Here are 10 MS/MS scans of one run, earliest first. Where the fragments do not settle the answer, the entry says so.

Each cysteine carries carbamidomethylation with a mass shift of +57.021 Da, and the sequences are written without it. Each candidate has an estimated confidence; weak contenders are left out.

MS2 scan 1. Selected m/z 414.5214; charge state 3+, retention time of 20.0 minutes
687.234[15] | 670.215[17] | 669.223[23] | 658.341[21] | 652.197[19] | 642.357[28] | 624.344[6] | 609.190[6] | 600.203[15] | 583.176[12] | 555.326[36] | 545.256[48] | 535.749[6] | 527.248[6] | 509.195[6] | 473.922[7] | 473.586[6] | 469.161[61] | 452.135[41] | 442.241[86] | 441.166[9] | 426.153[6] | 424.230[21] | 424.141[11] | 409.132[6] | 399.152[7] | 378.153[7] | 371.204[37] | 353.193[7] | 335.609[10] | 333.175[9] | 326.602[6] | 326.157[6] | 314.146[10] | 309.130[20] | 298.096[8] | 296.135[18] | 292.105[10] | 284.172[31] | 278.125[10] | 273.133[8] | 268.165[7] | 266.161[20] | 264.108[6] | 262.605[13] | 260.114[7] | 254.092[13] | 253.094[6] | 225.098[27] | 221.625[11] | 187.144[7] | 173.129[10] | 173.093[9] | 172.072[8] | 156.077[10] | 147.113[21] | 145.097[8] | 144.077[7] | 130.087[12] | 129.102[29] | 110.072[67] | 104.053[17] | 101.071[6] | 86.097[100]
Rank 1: [+43.0058]-QHCMSLASHK - 0.99
Calculated mass: 1240.5441 Da | Matched intensity: 73% | Backbone bonds with an ion: 9 of 9 | Neutral mass: 1240.542 Da | Order not shown by the fragments: none
Assignments:
687.234[15] b5 | 670.215[17] ? | 669.223[23] b5-H2O | 658.341[21] ? | 652.197[19] ? | 642.357[28] y6 | 624.344[6] y6-H2O | 609.190[6] ? | 600.203[15] b4 | 583.176[12] b4-NH3 | 555.326[36] y5 | 545.256[48] ? | 535.749[6] y9(2+) | 527.248[6] ? | 509.195[6] ? | 473.922[7] ? | 473.586[6] ? | 469.161[61] b3 | 452.135[41] b3-NH3 | 442.241[86] y4 | 441.166[9] a3 | 426.153[6] ? | 424.230[21] y4-H2O | 424.141[11] ? | 409.132[6] ? | 399.152[7] ? | 378.153[7] ? | 371.204[37] y3 | 353.193[7] y3-H2O | 335.609[10] b5-NH3(2+) | 333.175[9] ? | 326.602[6] ? | 326.157[6] ? | 314.146[10] ? | 309.130[20] b2 | 298.096[8] int(HC) | 296.135[18] int(ASH) | 292.105[10] b2-NH3 | 284.172[31] y2 | 278.125[10] int(ASH-H2O) | 273.133[8] ? | 268.165[7] ? | 266.161[20] y2-H2O | 264.108[6] ? | 262.605[13] ? | 260.114[7] ? | 254.092[13] ? | 253.094[6] ? | 225.098[27] int(SH) | 221.625[11] y4(2+) | 187.144[7] ? | 173.129[10] ? | 173.093[9] ? | 172.072[8] b1 | 156.077[10] ? | 147.113[21] y1 | 145.097[8] ? | 144.077[7] a1 | 130.087[12] y1-NH3 | 129.102[29] y1-H2O | 110.072[67] Imm-H | 104.053[17] Imm-M | 101.071[6] Imm-Q | 86.097[100] Imm-L/I

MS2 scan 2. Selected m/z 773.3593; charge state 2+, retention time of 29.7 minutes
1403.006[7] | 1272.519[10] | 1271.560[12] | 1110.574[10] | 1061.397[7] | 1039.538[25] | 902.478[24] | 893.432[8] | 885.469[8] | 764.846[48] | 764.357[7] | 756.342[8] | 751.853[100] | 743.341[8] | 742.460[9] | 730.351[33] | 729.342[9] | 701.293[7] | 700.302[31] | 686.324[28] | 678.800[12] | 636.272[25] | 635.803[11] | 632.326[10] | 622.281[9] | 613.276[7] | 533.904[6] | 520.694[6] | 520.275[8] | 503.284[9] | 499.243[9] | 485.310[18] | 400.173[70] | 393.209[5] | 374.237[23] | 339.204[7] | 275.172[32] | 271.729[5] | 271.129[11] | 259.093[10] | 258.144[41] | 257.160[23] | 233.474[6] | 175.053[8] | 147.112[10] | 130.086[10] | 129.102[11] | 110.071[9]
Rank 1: [+43.0058]-MTCAHCRTPLQK - 0.99
Calculated mass: 1544.7010 Da | Matched intensity: 52% | Backbone bonds with an ion: 9 of 11 | Neutral mass: 1544.704 Da | Order not shown by the fragments: R7-T8, P9-L10
Assignments:
1403.006[7] ? | 1272.519[10] ? | 1271.560[12] b10 | 1110.574[10] y9 | 1061.397[7] b8 | 1039.538[25] y8 | 902.478[24] y7 | 893.432[8] ? | 885.469[8] y7-NH3 | 764.846[48] prec-NH3(2+) | 764.357[7] prec-H2O(2+) | 756.342[8] ? | 751.853[100] ? | 743.341[8] ? | 742.460[9] y6 | 730.351[33] ? | 729.342[9] ? | 701.293[7] ? | 700.302[31] b11(2+) | 686.324[28] y11(2+) | 678.800[12] ? | 636.272[25] b10(2+) | 635.803[11] y10(2+) | 632.326[10] ? | 622.281[9] ? | 613.276[7] ? | 533.904[6] ? | 520.694[6] ? | 520.275[8] y8(2+) | 503.284[9] ? | 499.243[9] ? | 485.310[18] y4 | 400.173[70] ? | 393.209[5] ? | 374.237[23] ? | 339.204[7] int(PLQ) | 275.172[32] y2 | 271.729[5] ? | 271.129[11] ? | 259.093[10] ? | 258.144[41] y2-NH3 | 257.160[23] y2-H2O | 233.474[6] ? | 175.053[8] b1 | 147.112[10] y1 | 130.086[10] y1-NH3 | 129.102[11] y1-H2O | 110.071[9] Imm-H

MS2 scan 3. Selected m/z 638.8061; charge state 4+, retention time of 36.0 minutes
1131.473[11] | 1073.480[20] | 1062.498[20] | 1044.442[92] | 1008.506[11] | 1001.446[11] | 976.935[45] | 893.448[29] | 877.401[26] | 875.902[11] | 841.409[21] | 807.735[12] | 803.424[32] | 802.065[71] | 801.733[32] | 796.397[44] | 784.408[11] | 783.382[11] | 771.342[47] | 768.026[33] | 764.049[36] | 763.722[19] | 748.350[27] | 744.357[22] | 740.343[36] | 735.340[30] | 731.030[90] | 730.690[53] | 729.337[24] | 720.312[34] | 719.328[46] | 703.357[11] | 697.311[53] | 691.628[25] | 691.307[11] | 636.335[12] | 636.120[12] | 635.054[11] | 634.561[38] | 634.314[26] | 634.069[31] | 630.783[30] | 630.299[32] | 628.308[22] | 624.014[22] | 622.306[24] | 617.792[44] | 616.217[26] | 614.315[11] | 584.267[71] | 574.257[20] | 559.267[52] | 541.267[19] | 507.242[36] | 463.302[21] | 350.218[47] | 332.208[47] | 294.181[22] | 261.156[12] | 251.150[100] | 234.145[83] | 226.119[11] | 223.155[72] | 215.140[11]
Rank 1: HLVIHSDARPFNCQHCNATFK - 0.90
Calculated mass: 2551.1961 Da | Matched intensity: 34% | Backbone bonds with an ion: 8 of 20 | Neutral mass: 2551.195 Da | Order not shown by the fragments: H1-L2, S6-D7, A8-Q14, C16-T19, F20-K21
Assignments:
1131.473[11] ? | 1073.480[20] ? | 1062.498[20] ? | 1044.442[92] ? | 1008.506[11] ? | 1001.446[11] ? | 976.935[45] y16(2+) | 893.448[29] ? | 877.401[26] y7 | 875.902[11] y14(2+) | 841.409[21] ? | 807.735[12] ? | 803.424[32] ? | 802.065[71] ? | 801.733[32] ? | 796.397[44] ? | 784.408[11] b7-H2O | 783.382[11] ? | 771.342[47] ? | 768.026[33] y19(3+) | 764.049[36] ? | 763.722[19] ? | 748.350[27] ? | 744.357[22] ? | 740.343[36] y6 | 735.340[30] ? | 731.030[90] ? | 730.690[53] ? | 729.337[24] ? | 720.312[34] ? | 719.328[46] ? | 703.357[11] ? | 697.311[53] y17(3+) | 691.628[25] ? | 691.307[11] ? | 636.335[12] ? | 636.120[12] ? | 635.054[11] ? | 634.561[38] prec-NH3(4+) | 634.314[26] prec-H2O(4+) | 634.069[31] ? | 630.783[30] ? | 630.299[32] ? | 628.308[22] ? | 624.014[22] ? | 622.306[24] ? | 617.792[44] ? | 616.217[26] ? | 614.315[11] ? | 584.267[71] y14(3+) | 574.257[20] ? | 559.267[52] b14(3+) | 541.267[19] ? | 507.242[36] ? | 463.302[21] b4 | 350.218[47] b3 | 332.208[47] b3-H2O | 294.181[22] y2 | 261.156[12] ? | 251.150[100] b2 | 234.145[83] ? | 226.119[11] ? | 223.155[72] a2 | 215.140[11] ?

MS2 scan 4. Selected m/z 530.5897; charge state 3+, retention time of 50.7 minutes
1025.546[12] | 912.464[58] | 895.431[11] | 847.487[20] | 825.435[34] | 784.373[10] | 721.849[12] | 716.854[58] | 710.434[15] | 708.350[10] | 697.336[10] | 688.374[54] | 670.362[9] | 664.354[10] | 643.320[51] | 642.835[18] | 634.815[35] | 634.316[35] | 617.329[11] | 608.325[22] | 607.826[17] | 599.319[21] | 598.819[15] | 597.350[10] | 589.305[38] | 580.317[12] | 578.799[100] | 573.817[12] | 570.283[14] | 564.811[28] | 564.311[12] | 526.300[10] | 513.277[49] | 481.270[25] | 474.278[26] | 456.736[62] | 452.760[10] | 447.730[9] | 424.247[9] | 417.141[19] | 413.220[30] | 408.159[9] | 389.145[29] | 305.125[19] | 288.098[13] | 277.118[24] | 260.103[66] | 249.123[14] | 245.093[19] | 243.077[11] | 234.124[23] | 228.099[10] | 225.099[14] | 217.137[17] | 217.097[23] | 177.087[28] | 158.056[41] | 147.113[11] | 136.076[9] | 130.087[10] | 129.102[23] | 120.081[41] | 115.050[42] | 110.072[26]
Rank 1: [+43.0058]-NFEMLSHVDRNGK - 0.99
Calculated mass: 1588.7416 Da | Matched intensity: 61% | Backbone bonds with an ion: 10 of 12 | Neutral mass: 1588.747 Da | Order not shown by the fragments: R10-G12
Assignments:
1025.546[12] y9 | 912.464[58] y8 | 895.431[11] y8-NH3 | 847.487[20] ? | 825.435[34] y7 | 784.373[10] ? | 721.849[12] ? | 716.854[58] y12(2+) | 710.434[15] ? | 708.350[10] ? | 697.336[10] ? | 688.374[54] y6 | 670.362[9] y6-H2O | 664.354[10] ? | 643.320[51] y11(2+) | 642.835[18] ? | 634.815[35] y11-H2O(2+) isotope | 634.316[35] y11-H2O(2+) | 617.329[11] ? | 608.325[22] ? | 607.826[17] ? | 599.319[21] ? | 598.819[15] ? | 597.350[10] ? | 589.305[38] y5 | 580.317[12] ? | 578.799[100] y10(2+) | 573.817[12] ? | 570.283[14] y10-NH3(2+) | 564.811[28] ? | 564.311[12] ? | 526.300[10] ? | 513.277[49] y9(2+) | 481.270[25] ? | 474.278[26] y4 | 456.736[62] y8(2+) | 452.760[10] ? | 447.730[9] y8-H2O(2+) | 424.247[9] ? | 417.141[19] b3-NH3 | 413.220[30] y7(2+) | 408.159[9] int(FEM) | 389.145[29] ? | 305.125[19] b2 | 288.098[13] b2-NH3 | 277.118[24] int(FE) | 260.103[66] ? | 249.123[14] int(FE-CO) | 245.093[19] ? | 243.077[11] ? | 234.124[23] ? | 228.099[10] ? | 225.099[14] int(SH) | 217.137[17] ? | 217.097[23] ? | 177.087[28] ? | 158.056[41] b1 | 147.113[11] y1 | 136.076[9] ? | 130.087[10] y1-NH3 | 129.102[23] y1-H2O | 120.081[41] Imm-F | 115.050[42] ? | 110.072[26] Imm-H

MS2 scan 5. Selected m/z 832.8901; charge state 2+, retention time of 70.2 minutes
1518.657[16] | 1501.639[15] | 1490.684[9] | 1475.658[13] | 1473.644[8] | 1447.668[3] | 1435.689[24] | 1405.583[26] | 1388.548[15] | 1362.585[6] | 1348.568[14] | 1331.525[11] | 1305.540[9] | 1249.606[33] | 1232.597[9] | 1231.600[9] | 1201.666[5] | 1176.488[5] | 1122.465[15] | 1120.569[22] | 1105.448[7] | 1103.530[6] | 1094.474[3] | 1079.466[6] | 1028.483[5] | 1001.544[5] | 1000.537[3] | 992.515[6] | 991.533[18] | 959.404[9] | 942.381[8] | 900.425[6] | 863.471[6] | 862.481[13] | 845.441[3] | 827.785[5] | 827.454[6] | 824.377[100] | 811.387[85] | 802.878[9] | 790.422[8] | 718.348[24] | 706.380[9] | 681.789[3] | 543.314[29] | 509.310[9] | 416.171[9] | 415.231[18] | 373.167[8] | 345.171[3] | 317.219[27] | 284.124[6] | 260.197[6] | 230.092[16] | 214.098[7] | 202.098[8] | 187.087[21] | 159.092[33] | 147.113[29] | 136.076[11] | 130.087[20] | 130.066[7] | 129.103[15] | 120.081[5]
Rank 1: [+43.0058]-WWEEERYPEGIK - 0.99
Calculated mass: 1663.7631 Da | Matched intensity: 66% | Backbone bonds with an ion: 9 of 11 | Neutral mass: 1663.766 Da | Order not shown by the fragments: P8-E9
Assignments:
1518.657[16] b11 | 1501.639[15] b11-NH3 | 1490.684[9] ? | 1475.658[13] ? | 1473.644[8] ? | 1447.668[3] ? | 1435.689[24] y11 | 1405.583[26] b10 | 1388.548[15] b10-NH3 | 1362.585[6] ? | 1348.568[14] b9 | 1331.525[11] b9-NH3 | 1305.540[9] ? | 1249.606[33] y10 | 1232.597[9] y10-H2O isotope | 1231.600[9] y10-H2O | 1201.666[5] ? | 1176.488[5] ? | 1122.465[15] b7 | 1120.569[22] y9 | 1105.448[7] b7-NH3 | 1103.530[6] y9-NH3 | 1094.474[3] a7 | 1079.466[6] ? | 1028.483[5] ? | 1001.544[5] ? | 1000.537[3] ? | 992.515[6] ? | 991.533[18] ? | 959.404[9] b6 | 942.381[8] b6-NH3 | 900.425[6] ? | 863.471[6] ? | 862.481[13] y7 | 845.441[3] ? | 827.785[5] ? | 827.454[6] ? | 824.377[100] prec-NH3(2+) | 811.387[85] ? | 802.878[9] ? | 790.422[8] ? | 718.348[24] y11(2+) | 706.380[9] y6 | 681.789[3] ? | 543.314[29] y5 | 509.310[9] ? | 416.171[9] b2 | 415.231[18] ? | 373.167[8] ? | 345.171[3] ? | 317.219[27] y3 | 284.124[6] int(PEG) | 260.197[6] y2 | 230.092[16] b1 | 214.098[7] ? | 202.098[8] a1 | 187.087[21] ? | 159.092[33] Imm-W | 147.113[29] y1 | 136.076[11] Imm-Y | 130.087[20] y1-NH3 | 130.066[7] ? | 129.103[15] y1-H2O | 120.081[5] ?

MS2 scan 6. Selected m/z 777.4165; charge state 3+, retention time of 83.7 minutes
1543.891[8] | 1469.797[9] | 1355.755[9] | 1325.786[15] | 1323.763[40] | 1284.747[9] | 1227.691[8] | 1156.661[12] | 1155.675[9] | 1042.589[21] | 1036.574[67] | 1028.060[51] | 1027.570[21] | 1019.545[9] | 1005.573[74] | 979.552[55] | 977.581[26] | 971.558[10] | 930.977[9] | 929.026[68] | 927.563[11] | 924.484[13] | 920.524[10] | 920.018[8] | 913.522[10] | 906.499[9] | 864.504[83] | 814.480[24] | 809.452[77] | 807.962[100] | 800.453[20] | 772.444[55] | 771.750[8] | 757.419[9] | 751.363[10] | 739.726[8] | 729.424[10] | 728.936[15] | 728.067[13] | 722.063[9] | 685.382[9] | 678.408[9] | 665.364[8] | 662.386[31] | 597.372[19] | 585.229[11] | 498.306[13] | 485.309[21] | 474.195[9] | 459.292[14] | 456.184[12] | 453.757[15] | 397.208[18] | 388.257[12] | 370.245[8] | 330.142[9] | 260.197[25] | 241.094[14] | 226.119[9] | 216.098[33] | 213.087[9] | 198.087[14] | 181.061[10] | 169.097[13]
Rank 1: [+43.0058]-SQNTELASTASLLREQVAQLK - 0.99
Calculated mass: 2329.2238 Da | Matched intensity: 52% | Backbone bonds with an ion: 12 of 20 | Neutral mass: 2329.228 Da | Order not shown by the fragments: S1-Q2, A10-L13, R14-V17, L20-K21
Assignments:
1543.891[8] y14 | 1469.797[9] ? | 1355.755[9] ? | 1325.786[15] ? | 1323.763[40] ? | 1284.747[9] ? | 1227.691[8] ? | 1156.661[12] ? | 1155.675[9] ? | 1042.589[21] ? | 1036.574[67] y19(2+) | 1028.060[51] y19-NH3(2+) | 1027.570[21] y19-H2O(2+) | 1019.545[9] ? | 1005.573[74] ? | 979.552[55] y18(2+) | 977.581[26] ? | 971.558[10] y8 | 930.977[9] ? | 929.026[68] y17(2+) | 927.563[11] ? | 924.484[13] ? | 920.524[10] y17-NH3(2+) | 920.018[8] y17-H2O(2+) | 913.522[10] ? | 906.499[9] ? | 864.504[83] y16(2+) | 814.480[24] ? | 809.452[77] ? | 807.962[100] y15(2+) | 800.453[20] ? | 772.444[55] y14(2+) | 771.750[8] prec-NH3(3+) | 757.419[9] ? | 751.363[10] ? | 739.726[8] ? | 729.424[10] ? | 728.936[15] y13(2+) | 728.067[13] ? | 722.063[9] ? | 685.382[9] ? | 678.408[9] y12(2+) | 665.364[8] ? | 662.386[31] ? | 597.372[19] ? | 585.229[11] b5-H2O | 498.306[13] ? | 485.309[21] ? | 474.195[9] b4 | 459.292[14] y4 | 456.184[12] b4-H2O | 453.757[15] ? | 397.208[18] ? | 388.257[12] y3 | 370.245[8] y3-H2O | 330.142[9] ? | 260.197[25] y2 | 241.094[14] b2-H2O | 226.119[9] ? | 216.098[33] int(NT) | 213.087[9] ? | 198.087[14] int(NT-H2O) | 181.061[10] ? | 169.097[13] ?
Probably co-isolated: RLIDVPDPVPALDLGQQLQLK, 3+, precursor 776.78. Ions: b4 498.31, b5 597.37, b7 809.45, y7 814.48, b8 906.50, y8 927.56, b9 1005.57, y9 1042.59, y10 1155.68, y12 1323.76

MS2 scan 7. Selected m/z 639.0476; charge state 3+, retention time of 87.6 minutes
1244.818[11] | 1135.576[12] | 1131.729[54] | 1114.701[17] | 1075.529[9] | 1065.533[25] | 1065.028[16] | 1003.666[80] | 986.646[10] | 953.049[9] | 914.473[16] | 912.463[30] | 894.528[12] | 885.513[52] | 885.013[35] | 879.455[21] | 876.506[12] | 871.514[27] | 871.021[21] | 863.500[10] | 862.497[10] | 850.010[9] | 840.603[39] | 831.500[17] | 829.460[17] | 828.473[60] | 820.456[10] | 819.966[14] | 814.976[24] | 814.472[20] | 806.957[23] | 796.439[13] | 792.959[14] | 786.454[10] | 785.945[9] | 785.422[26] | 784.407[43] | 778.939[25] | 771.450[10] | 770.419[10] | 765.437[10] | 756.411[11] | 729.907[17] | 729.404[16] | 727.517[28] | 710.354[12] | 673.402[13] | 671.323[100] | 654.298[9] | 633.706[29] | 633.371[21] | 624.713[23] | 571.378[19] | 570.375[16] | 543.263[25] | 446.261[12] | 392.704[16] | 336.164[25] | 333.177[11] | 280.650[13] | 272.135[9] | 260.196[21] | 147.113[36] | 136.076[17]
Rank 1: [+43.0058]-RQTNQLQYLLRVVLK - 0.99
Calculated mass: 1914.1163 Da | Matched intensity: 63% | Backbone bonds with an ion: 10 of 14 | Neutral mass: 1914.121 Da | Order not shown by the fragments: R1-N4, L10-R11
Assignments:
1244.818[11] y10 | 1135.576[12] ? | 1131.729[54] y9 | 1114.701[17] y9-NH3 | 1075.529[9] b8 | 1065.533[25] ? | 1065.028[16] ? | 1003.666[80] y8 | 986.646[10] y8-NH3 | 953.049[9] ? | 914.473[16] ? | 912.463[30] b7 | 894.528[12] ? | 885.513[52] b14(2+) isotope | 885.013[35] b14(2+) | 879.455[21] ? | 876.506[12] b14-NH3(2+) | 871.514[27] ? | 871.021[21] ? | 863.500[10] ? | 862.497[10] ? | 850.010[9] ? | 840.603[39] y7 | 831.500[17] ? | 829.460[17] ? | 828.473[60] b13(2+) | 820.456[10] ? | 819.966[14] b13-NH3(2+) | 814.976[24] ? | 814.472[20] ? | 806.957[23] ? | 796.439[13] ? | 792.959[14] ? | 786.454[10] ? | 785.945[9] ? | 785.422[26] ? | 784.407[43] b6 | 778.939[25] b12(2+) | 771.450[10] ? | 770.419[10] b12-NH3(2+) | 765.437[10] ? | 756.411[11] a6 | 729.907[17] b11(2+) isotope | 729.404[16] b11(2+) | 727.517[28] y6 | 710.354[12] ? | 673.402[13] ? | 671.323[100] b5 | 654.298[9] b5-NH3 | 633.706[29] prec-NH3(3+) isotope | 633.371[21] prec-NH3(3+) | 624.713[23] ? | 571.378[19] ? | 570.375[16] ? | 543.263[25] b4 | 446.261[12] ? | 392.704[16] b6(2+) | 336.164[25] b5(2+) | 333.177[11] ? | 280.650[13] ? | 272.135[9] b4(2+) | 260.196[21] y2 | 147.113[36] y1 | 136.076[17] Imm-Y

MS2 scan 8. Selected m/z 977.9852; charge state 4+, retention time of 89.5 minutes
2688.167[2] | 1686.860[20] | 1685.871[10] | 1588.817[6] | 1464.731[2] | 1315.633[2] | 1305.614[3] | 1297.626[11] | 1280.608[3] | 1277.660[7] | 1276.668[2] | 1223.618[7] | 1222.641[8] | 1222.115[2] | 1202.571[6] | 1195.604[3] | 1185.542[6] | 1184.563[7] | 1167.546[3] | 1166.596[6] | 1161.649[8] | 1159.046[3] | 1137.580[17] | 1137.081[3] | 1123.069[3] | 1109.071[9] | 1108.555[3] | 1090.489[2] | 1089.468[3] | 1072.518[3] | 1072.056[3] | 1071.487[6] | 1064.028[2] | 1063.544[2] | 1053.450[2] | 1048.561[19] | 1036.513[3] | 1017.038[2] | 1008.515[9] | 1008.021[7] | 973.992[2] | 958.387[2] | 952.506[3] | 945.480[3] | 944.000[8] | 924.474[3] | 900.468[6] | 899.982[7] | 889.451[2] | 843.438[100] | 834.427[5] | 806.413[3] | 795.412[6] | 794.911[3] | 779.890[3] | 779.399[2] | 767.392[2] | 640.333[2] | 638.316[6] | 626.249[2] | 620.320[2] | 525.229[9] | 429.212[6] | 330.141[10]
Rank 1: NSQVGSDNSSILLFDSTQESLPPSQDIPAIFREGMK picked at isotope +1 - 0.80; NSQVGSDNSSILLFDSTQ[+0.9840]ESLPPSQDIPAIFREGMK - 0.10
Neutral mass: 3907.912 Da (M+1 peak)
Assignments (best match):
2688.167[2] ? | 1686.860[20] y15 isotope | 1685.871[10] y15 | 1588.817[6] y14 | 1464.731[2] ? | 1315.633[2] b13 | 1305.614[3] ? | 1297.626[11] b13-H2O | 1280.608[3] ? | 1277.660[7] ? | 1276.668[2] y11 | 1223.618[7] y22(2+) | 1222.641[8] ? | 1222.115[2] ? | 1202.571[6] b12 | 1195.604[3] ? | 1185.542[6] b12-NH3 | 1184.563[7] b12-H2O | 1167.546[3] ? | 1166.596[6] ? | 1161.649[8] y10 | 1159.046[3] ? | 1137.580[17] ? | 1137.081[3] ? | 1123.069[3] ? | 1109.071[9] ? | 1108.555[3] ? | 1090.489[2] ? | 1089.468[3] b11 | 1072.518[3] ? | 1072.056[3] y19(2+) | 1071.487[6] b11-H2O | 1064.028[2] ? | 1063.544[2] y19-NH3(2+) | 1053.450[2] ? | 1048.561[19] y9 | 1036.513[3] ? | 1017.038[2] ? | 1008.515[9] y18(2+) isotope | 1008.021[7] y18(2+) | 973.992[2] ? | 958.387[2] b10-H2O | 952.506[3] ? | 945.480[3] ? | 944.000[8] ? | 924.474[3] ? | 900.468[6] ? | 899.982[7] y16(2+) | 889.451[2] ? | 843.438[100] y15(2+) | 834.427[5] y15-H2O(2+) | 806.413[3] ? | 795.412[6] y14(2+) isotope | 794.911[3] y14(2+) | 779.890[3] ? | 779.399[2] ? | 767.392[2] y6 | 640.333[2] ? | 638.316[6] int(PPSQDI) | 626.249[2] ? | 620.320[2] y5 | 525.229[9] int(PPSQD) | 429.212[6] b4 | 330.141[10] b3

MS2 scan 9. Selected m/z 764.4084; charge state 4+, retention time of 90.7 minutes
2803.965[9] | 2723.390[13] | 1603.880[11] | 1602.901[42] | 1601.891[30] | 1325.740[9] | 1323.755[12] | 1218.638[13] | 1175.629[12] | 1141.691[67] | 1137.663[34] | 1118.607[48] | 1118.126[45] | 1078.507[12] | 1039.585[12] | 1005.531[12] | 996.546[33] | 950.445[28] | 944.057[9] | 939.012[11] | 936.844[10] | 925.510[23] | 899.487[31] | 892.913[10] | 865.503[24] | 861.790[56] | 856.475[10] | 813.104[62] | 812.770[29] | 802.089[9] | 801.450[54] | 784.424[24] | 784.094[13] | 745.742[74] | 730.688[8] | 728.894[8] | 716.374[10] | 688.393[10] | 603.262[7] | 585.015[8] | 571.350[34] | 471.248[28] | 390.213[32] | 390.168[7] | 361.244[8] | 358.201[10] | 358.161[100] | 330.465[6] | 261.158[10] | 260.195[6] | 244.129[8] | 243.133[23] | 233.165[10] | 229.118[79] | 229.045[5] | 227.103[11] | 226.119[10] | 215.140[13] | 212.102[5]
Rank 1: DLELFSNPFN[+0.9840]FKPEYAPISVRVELTK - 0.50; DLELFSNPFNFKPEYAPISVRVELTK picked at isotope +1 - 0.40
Neutral mass: 3053.604 Da
Assignments (best match):
2803.965[9] ? | 2723.390[13] ? | 1603.880[11] ? | 1602.901[42] y14 isotope | 1601.891[30] y14 | 1325.740[9] ? | 1323.755[12] ? | 1218.638[13] ? | 1175.629[12] y20(2+) | 1141.691[67] y10 | 1137.663[34] ? | 1118.607[48] y19(2+) | 1118.126[45] ? | 1078.507[12] ? | 1039.585[12] ? | 1005.531[12] ? | 996.546[33] y17(2+) | 950.445[28] ? | 944.057[9] ? | 939.012[11] ? | 936.844[10] ? | 925.510[23] ? | 899.487[31] ? | 892.913[10] ? | 865.503[24] y15(2+) | 861.790[56] ? | 856.475[10] ? | 813.104[62] y21(3+) | 812.770[29] ? | 802.089[9] ? | 801.450[54] y14(2+) | 784.424[24] y20(3+) isotope | 784.094[13] y20(3+) | 745.742[74] ? | 730.688[8] ? | 728.894[8] ? | 716.374[10] ? | 688.393[10] ? | 603.262[7] ? | 585.015[8] ? | 571.350[34] y10(2+) | 471.248[28] b4 | 390.213[32] ? | 390.168[7] int(PEY) | 361.244[8] y3 | 358.201[10] ? | 358.161[100] b3 | 330.465[6] ? | 261.158[10] int(LF) | 260.195[6] ? | 244.129[8] ? | 243.133[23] int(LE) | 233.165[10] int(LF-CO) | 229.118[79] b2 | 229.045[5] ? | 227.103[11] int(PE) | 226.119[10] ? | 215.140[13] int(LT) | 212.102[5] int(NP)

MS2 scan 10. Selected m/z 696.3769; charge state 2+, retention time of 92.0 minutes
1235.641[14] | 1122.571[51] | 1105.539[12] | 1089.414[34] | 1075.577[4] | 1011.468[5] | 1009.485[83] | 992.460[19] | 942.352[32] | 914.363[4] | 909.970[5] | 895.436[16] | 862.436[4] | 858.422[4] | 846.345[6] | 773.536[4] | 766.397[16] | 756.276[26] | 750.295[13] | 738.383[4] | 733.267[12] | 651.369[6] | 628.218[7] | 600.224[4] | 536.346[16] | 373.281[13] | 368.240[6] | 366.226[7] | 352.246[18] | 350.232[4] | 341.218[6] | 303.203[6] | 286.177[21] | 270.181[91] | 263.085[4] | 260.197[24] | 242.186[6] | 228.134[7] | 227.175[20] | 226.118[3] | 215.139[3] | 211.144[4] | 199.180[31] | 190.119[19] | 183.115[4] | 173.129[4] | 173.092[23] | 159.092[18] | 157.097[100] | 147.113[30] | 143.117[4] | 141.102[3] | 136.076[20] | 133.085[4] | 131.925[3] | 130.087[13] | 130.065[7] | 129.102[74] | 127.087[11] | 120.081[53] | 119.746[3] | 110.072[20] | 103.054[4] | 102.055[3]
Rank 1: [+43.0058]-LLLNEDDYLIK - 0.99
Calculated mass: 1390.7344 Da | Matched intensity: 61% | Backbone bonds with an ion: 10 of 10 | Neutral mass: 1390.739 Da | Order not shown by the fragments: none
Assignments:
1235.641[14] y10 | 1122.571[51] y9 | 1105.539[12] y9-NH3 | 1089.414[34] ? | 1075.577[4] ? | 1011.468[5] ? | 1009.485[83] y8 | 992.460[19] y8-NH3 | 942.352[32] ? | 914.363[4] ? | 909.970[5] ? | 895.436[16] y7 | 862.436[4] ? | 858.422[4] ? | 846.345[6] ? | 773.536[4] ? | 766.397[16] y6 | 756.276[26] ? | 750.295[13] ? | 738.383[4] ? | 733.267[12] ? | 651.369[6] y5 | 628.218[7] ? | 600.224[4] ? | 536.346[16] y4 | 373.281[13] y3 | 368.240[6] ? | 366.226[7] ? | 352.246[18] ? | 350.232[4] ? | 341.218[6] int(LLN) | 303.203[6] ? | 286.177[21] ? | 270.181[91] b2 | 263.085[4] ? | 260.197[24] y2 | 242.186[6] a2 | 228.134[7] int(LN) | 227.175[20] int(LL) | 226.118[3] ? | 215.139[3] ? | 211.144[4] ? | 199.180[31] int(LL-CO) | 190.119[19] ? | 183.115[4] ? | 173.129[4] ? | 173.092[23] ? | 159.092[18] ? | 157.097[100] b1 | 147.113[30] y1 | 143.117[4] ? | 141.102[3] ? | 136.076[20] Imm-Y | 133.085[4] ? | 131.925[3] ? | 130.087[13] y1-NH3 | 130.065[7] ? | 129.102[74] a1 | 127.087[11] ? | 120.081[53] ? | 119.746[3] ? | 110.072[20] ? | 103.054[4] ? | 102.055[3] Imm-E

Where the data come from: Sample: Homo sapiens. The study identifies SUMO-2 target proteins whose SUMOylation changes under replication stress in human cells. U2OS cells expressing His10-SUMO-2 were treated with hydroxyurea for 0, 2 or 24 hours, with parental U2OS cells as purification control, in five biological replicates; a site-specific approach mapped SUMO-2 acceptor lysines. Conditions of this sample: strain: U2OS; treatment: untreated; time: 0 h; extract: His10-SUMO-2 conjugate purification (denaturing). Proteins were cut into peptides with trypsin. Tandem mass spectra were obtained by HCD.